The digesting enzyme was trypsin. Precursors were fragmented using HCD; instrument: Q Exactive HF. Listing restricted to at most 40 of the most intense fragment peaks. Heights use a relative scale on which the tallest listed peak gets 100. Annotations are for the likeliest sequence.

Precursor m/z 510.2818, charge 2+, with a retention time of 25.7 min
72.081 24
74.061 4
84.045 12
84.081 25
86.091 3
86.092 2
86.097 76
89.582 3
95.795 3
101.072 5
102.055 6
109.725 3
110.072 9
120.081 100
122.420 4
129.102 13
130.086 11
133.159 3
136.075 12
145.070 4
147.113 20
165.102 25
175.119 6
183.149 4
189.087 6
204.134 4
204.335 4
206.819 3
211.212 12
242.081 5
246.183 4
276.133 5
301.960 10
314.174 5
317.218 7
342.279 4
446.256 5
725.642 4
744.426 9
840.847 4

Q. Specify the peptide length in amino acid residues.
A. Its length is 9 residues.

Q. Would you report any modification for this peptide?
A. No.

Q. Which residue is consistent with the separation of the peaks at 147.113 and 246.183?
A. The two peaks differ by 99.070; this matches valine (V), residue mass 99.068.

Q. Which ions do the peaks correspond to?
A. 72.081 (immonium V); 84.045 (immonium E-H2O); 84.081 (immonium K-NH3); 86.097 (immonium L/I); 101.072 (immonium Q); 102.055 (immonium E); 120.081 (immonium F); 129.102 (y(1)-H2O); 130.086 (y(1)-NH3); 147.113 (y(1)); 246.183 (y(2)); 276.133 (b(2)); 317.218 (y(3)); 446.256 (y(4)); 744.426 (y(7))

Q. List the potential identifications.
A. FQNALEAVK - fairly high, 95%

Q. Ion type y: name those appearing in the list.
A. y1, y2, y3, y4 and y7.

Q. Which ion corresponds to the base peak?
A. You are looking at immonium F at m/z 120.081, which corresponds to the immonium ion of phenylalanine.

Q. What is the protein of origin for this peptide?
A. phosphoglycerate mutase (2,3-diphosphoglycerate-independent) (LOC123444704, M0WLI6, Hordeum vulgare), residues 235 to 243; number of other genes with the same peptide: 1.